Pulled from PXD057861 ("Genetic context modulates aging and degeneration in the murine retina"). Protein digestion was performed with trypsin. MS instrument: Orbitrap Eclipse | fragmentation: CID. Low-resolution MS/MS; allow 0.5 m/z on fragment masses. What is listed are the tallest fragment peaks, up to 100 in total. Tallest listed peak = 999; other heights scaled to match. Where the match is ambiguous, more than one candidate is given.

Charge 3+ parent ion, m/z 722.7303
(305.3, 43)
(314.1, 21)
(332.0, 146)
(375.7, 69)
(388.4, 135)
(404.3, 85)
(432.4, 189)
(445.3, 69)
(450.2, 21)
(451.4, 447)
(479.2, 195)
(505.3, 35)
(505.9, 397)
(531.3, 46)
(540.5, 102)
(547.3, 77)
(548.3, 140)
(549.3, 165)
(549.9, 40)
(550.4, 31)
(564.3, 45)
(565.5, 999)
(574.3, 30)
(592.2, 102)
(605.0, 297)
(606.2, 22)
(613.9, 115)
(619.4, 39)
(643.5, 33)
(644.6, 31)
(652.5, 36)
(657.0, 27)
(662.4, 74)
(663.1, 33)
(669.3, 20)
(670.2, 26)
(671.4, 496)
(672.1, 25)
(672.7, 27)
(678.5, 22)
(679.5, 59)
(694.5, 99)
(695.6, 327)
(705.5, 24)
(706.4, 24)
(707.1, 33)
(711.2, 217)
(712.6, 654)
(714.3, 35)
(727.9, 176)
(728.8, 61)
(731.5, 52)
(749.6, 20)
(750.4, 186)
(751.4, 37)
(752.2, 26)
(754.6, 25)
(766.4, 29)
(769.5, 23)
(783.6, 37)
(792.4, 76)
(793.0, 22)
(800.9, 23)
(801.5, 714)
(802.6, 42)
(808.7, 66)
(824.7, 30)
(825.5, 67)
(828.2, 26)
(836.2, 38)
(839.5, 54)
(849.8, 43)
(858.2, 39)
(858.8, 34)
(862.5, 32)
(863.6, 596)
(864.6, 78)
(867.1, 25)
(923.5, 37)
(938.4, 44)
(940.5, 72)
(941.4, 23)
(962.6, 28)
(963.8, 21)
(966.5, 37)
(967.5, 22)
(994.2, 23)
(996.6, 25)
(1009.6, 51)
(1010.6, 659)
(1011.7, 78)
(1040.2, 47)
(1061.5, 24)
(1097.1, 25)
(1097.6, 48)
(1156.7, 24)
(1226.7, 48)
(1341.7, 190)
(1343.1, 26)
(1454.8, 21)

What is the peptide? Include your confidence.
[TMTpro]-VTNMLFSEDLFNK[TMTpro]
Assignment confidence: high

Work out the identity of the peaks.
b1 (404.3), b5^2 (432.4), y1 (451.4), b6^2 (505.9), b7-H2O^2 (540.5), y2-NH3 (548.3), b7^2 (549.3), y2 (565.5), b8-H2O^2 (605.0), b8^2 (613.9), b3 (619.4), y8^2 (652.5), b9^2 (671.4), y3-H2O (694.5), y3 (712.6), b10^2 (727.9), b4 (750.4), b4+i (751.4), b11^2 (801.5), y4 (825.5), b5 (863.6), b5+i (864.6), y5-NH3 (923.5), y5 (940.5), y5+i (941.4), b6 (1010.6), b6+i (1011.7), b7 (1097.6), y7 (1156.7), b8 (1226.7), b9 (1341.7), b10 (1454.8)